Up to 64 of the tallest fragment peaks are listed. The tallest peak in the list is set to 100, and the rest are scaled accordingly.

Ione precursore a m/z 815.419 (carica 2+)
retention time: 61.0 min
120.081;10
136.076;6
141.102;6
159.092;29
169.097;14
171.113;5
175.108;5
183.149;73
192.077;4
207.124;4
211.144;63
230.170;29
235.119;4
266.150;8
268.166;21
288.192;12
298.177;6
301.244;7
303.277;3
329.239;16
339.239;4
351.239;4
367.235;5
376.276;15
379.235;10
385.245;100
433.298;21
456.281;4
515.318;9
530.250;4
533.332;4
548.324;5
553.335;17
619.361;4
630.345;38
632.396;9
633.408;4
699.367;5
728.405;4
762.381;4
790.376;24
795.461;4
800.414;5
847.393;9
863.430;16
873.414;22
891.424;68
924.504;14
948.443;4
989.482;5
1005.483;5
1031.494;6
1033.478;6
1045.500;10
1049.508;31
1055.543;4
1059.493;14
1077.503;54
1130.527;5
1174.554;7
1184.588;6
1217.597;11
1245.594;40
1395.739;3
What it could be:
- (tmt)-VWDC(cam)TWPAPLGV | 99%
Elemental formula: C74[13C]4H113N16[15N]O19S; Matched intensity: 79%; Bonds covered: 10 of 11; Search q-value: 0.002; Species: Mus musculus; Observed mass: 1628.823 Da; Termini: one end was not made by the enzyme
Explained peaks:
175.108,y2
288.192,y3
385.245,y4
456.281,y5
553.335,y6
329.239,b1
515.318,b2
630.345,b3
790.376,b4
891.424,b5
1077.503,b6
1174.554,b7
1245.594,b8
367.235,y4-H2O
873.414,b5-H2O
1059.493,b6-H2O
301.244,a1
762.381,a4
863.430,a5
1049.508,a6
1217.597,a8
141.102,int(PA-CO)
169.097,int(PA)
171.113,int(LG)
183.149,int(PL-CO)
211.144,int(PL)
266.150,int(PAP)
268.166,int(PLG)
379.235,int(PAPL)
159.092,imm W
230.170,cleaved tag

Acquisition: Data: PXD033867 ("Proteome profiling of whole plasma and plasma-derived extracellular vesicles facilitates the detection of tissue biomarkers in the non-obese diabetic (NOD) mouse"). Biological source: Mus musculus. Recorded for this sample: strain: NOD; fraction: HiRIEF fraction 02. Protein digestion was performed with trypsin. Fragmentation: HCD; instrument: Q Exactive HF.